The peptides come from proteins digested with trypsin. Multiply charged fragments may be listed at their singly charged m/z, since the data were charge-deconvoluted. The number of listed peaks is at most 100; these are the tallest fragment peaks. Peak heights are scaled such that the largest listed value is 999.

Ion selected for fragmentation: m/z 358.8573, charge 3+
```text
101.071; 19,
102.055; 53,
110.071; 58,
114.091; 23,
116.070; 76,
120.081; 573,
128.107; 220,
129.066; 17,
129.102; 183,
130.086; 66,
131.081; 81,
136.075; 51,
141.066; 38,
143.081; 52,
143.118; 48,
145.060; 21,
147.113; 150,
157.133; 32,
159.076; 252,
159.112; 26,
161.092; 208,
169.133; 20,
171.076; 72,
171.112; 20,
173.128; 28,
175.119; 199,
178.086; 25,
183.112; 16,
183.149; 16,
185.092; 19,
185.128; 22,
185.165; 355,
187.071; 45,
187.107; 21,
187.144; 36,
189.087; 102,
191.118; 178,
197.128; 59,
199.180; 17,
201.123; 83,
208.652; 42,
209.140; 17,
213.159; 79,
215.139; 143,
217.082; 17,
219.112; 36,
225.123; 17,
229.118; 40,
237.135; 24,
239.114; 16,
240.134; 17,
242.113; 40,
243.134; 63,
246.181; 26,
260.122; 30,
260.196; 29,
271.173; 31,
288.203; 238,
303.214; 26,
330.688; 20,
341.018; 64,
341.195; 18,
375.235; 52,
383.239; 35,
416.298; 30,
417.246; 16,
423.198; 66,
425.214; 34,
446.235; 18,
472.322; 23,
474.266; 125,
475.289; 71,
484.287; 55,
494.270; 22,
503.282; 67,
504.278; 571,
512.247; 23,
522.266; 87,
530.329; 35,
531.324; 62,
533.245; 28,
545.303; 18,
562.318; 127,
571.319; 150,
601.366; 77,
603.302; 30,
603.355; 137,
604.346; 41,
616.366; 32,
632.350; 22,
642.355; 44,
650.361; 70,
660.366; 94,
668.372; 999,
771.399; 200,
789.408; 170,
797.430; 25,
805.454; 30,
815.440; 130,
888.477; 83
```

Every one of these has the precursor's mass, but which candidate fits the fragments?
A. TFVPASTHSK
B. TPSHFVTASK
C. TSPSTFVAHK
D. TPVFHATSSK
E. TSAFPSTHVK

TSAFPSTHVK, choice E. Compare the matched b and y ions: 2 for A, 2 for B, 2 for C, 2 for D and 9 for E.

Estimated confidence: high
Peak assignments: 110.071: H immonium, 120.081: F immonium, 129.102: y1-H2O, 130.086: y1-NH3, 147.113: y1, 161.092: a2, 171.076: b2-H2O, 189.087: b2, 242.113: b3-H2O, 246.181: y2, 260.122: b3, 383.239: y3, 423.198: PSTH internal, 425.214: STHV internal, 484.287: y4, 522.266: PSTHV internal, 571.319: y5, 650.361: y6-H2O, 668.372: y6, 797.430: y7-H2O, 815.440: y7